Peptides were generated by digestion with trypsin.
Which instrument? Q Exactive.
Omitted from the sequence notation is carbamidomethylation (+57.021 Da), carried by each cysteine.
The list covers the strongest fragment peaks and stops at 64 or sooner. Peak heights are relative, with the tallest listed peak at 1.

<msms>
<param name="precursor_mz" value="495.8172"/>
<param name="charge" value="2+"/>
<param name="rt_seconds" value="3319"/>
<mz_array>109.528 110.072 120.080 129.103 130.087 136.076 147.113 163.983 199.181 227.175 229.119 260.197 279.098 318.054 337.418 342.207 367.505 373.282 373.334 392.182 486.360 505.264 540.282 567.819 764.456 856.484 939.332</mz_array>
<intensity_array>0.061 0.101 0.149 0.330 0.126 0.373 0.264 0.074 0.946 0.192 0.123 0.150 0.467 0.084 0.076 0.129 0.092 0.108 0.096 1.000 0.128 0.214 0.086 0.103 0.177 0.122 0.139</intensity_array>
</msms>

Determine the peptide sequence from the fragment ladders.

Taking the precursor at m/z 495.8172 with its charge of 2+, we get a neutral mass of 989.620 Da.

y-ion ladder, read starting at the C-terminus, from H2O plus a proton (19.018):
y1 147.113: +128.095 = K
y2 260.197: +113.084 = L/I
y3 373.282: +113.085 = L/I
y4 486.360: +113.078 = L/I
y6 764.456: +278.096 = a mass that would fit D + Y, or F + M
MH+ minus the last y ion: 226.17 = a mass that would fit L/I + L/I

With a proton (1.007) as the starting point, the b ladder from the N-terminus reads:
b2 227.175: +226.168 = a mass that would fit L/I + L/I
b4 505.264: +278.089 = a mass that would fit D + Y, or F + M, or M + M(+15.99)

Reading, N- to C-terminus: <226.168><278.089>LLLK (unresolved stretches are given as masses). Read L as L or I.

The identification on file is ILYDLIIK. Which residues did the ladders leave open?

The gap of 226.168 is IL, calculated 226.168.
The gap of 278.089 is YD, calculated 278.090.
The peptide's calculated mass is 989.616 Da.

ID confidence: very high
Peak identities: 129.103 = y1-18; 130.087 = y1-17; 136.076 = immonium Y; 147.113 = y1; 199.181 = a2; 227.175 = b2; 229.119 = int DL; 260.197 = y2; 279.098 = int YD; 373.282 = y3; 392.182 = int LYD; 486.360 = y4; 505.264 = b4; 764.456 = y6